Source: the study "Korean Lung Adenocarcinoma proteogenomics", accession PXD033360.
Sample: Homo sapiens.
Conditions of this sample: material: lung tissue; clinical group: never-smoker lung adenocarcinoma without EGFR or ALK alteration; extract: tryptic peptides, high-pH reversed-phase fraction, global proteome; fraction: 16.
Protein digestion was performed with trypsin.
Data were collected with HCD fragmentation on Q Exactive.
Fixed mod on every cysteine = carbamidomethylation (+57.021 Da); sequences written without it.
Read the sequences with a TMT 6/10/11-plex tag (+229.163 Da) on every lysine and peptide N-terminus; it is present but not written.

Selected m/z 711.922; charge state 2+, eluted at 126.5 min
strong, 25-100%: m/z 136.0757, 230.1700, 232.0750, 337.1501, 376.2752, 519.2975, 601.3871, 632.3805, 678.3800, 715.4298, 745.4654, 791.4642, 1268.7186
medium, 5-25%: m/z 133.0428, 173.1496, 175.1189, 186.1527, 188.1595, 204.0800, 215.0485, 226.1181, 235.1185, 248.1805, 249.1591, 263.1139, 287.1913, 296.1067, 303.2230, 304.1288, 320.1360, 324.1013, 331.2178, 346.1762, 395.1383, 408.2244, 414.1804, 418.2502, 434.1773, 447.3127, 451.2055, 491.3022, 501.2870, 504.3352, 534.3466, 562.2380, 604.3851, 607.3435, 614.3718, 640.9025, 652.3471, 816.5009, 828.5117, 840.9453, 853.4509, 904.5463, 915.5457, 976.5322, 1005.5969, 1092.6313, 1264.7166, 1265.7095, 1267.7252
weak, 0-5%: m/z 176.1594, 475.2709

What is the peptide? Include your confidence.
#1 TSTILACAK, probability 99%

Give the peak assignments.
376.2752 y1 | 447.3127 y2 | 607.3435 y3 | 678.3800 y4 | 791.4642 y5 | 904.5463 y6 | 1005.5969 y7 | 1092.6313 y8 | 331.2178 b1 | 418.2502 b2 | 519.2975 b3 | 632.3805 b4 | 745.4654 b5 | 816.5009 b6 | 976.5322 b7 | 501.2870 b3-H2O | 614.3718 b4-H2O | 303.2230 a1 | 491.3022 a3 | 604.3851 a4 | 133.0428 C(cam) immonium | 230.1700 intact tag

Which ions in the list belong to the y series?
y1, y2, y3, y4, y5, y6, y7 and y8.

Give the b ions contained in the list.
b1, b2, b3, b4, b5, b6 and b7.

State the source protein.
Replication factor C subunit 5 (RFC5, P40937), residues 67 to 75.

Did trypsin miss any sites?
None.